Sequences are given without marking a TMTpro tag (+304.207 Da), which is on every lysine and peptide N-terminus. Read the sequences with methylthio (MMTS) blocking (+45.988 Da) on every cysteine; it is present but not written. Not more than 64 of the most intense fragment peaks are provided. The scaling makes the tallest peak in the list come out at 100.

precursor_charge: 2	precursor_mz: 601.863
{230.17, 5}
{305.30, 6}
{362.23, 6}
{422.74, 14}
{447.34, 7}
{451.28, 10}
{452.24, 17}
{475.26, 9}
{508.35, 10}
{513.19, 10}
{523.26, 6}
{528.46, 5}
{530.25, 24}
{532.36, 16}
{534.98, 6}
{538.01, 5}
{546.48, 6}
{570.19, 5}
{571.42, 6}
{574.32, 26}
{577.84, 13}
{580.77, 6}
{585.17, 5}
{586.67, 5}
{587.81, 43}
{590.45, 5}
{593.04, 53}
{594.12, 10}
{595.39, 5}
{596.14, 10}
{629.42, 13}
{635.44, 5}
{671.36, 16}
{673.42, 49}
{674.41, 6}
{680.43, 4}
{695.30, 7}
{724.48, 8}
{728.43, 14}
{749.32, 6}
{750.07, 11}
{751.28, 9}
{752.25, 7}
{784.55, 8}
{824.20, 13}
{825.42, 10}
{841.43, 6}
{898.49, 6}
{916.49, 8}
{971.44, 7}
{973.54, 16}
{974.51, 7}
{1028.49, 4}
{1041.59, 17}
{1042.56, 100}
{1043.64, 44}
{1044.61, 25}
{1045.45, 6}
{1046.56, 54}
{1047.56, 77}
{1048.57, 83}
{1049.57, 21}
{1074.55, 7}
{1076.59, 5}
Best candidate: GLVVPSGGGR
Chance of being right: 99%
Modified residues: only the fixed ones; Elemental formula: C46[13C]7H92N14[15N]2O15; Explained intensity: 23%; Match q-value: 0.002; Protein: Nuclear pore complex protein Nup50 (NUP50, Q9UKX7); Protein positions: 63-72; Neutral mass: 1201.711 Da
Annotated peaks:
mz,ion
530.25,y_6
629.42,y_7 +V
728.43,y_8 +V
841.43,y_9 +L
362.23,b_1 +G
475.26,b_2 +L
574.32,b_3 +V
673.42,b_4 +V
971.44,b_8
1028.49,b_9 +G
513.19,y_6-17
447.34,a_2
546.48,a_3
593.04,precursor-18(2+)
674.41,b_4 isotope

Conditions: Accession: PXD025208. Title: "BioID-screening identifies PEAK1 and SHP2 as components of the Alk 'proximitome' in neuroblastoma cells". The origin of the sample is Homo sapiens. Recorded for this sample: strain: neuroblastoma cell line expressing inducible ALK-BirA*; material: cells; extract: streptavidin pull-down of biotinylated proteins. Digest: trypsin. Note that the data were acquired on Orbitrap Fusion Lumos with CID fragmentation. Low-resolution MS/MS; allow 0.5 m/z on fragment masses.